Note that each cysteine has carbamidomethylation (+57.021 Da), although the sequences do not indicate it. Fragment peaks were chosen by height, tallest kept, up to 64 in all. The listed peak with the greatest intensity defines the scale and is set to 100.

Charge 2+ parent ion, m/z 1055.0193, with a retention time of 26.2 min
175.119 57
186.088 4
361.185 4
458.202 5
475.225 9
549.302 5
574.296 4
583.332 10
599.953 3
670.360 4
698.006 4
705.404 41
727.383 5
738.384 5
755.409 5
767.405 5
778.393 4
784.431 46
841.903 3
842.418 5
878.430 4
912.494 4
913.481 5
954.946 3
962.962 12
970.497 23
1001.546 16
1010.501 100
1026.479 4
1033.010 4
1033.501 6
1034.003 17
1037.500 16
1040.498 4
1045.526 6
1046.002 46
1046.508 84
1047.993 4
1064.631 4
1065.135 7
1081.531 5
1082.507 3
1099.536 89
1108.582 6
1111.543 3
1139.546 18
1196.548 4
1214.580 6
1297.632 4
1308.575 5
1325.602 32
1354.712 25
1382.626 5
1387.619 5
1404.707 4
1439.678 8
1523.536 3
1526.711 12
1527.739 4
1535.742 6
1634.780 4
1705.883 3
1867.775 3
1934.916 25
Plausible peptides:
1) LAGGAGRSGPADEGEPLVNADR (near certain, 99%)
Molecular formula: C86H141N29O33
Precursor mass error: -0.3 ppm
Neutral mass: 2108.024 Da
Residues whose order the peaks leave open: L1-A2, G3-G6, P10-A11, P16-L17, A20-D21
Peak labels:
* 175.119 = y1
* 186.088 = int. NA
* 361.185 = y3
* 458.202 = y4-NH3
* 475.225 = y4
* 574.296 = y5
* 583.332 = b7
* 670.360 = b8
* 727.383 = b9
* 767.405 = y7-NH3
* 784.431 = y7
* 841.903 = y16^2+
* 913.481 = y8
* 962.962 = y20^2+
* 970.497 = y9
* 1010.501 = b12
* 1046.002 = precursor-H2O^2+
* 1046.508 = precursor-NH3^2+
* 1081.531 = y10-H2O
* 1082.507 = y10-NH3
* 1099.536 = y10
* 1111.543 = a13
* 1139.546 = b13
* 1196.548 = b14
* 1214.580 = y11
* 1308.575 = b15-NH3
* 1325.602 = b15
* 1439.678 = y14
* 1526.711 = y15
* 1535.742 = b17
* 1934.916 = b21

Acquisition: Sample details: run type: standard. Fragmentation type: HCD. Sample: chemically synthesised peptides.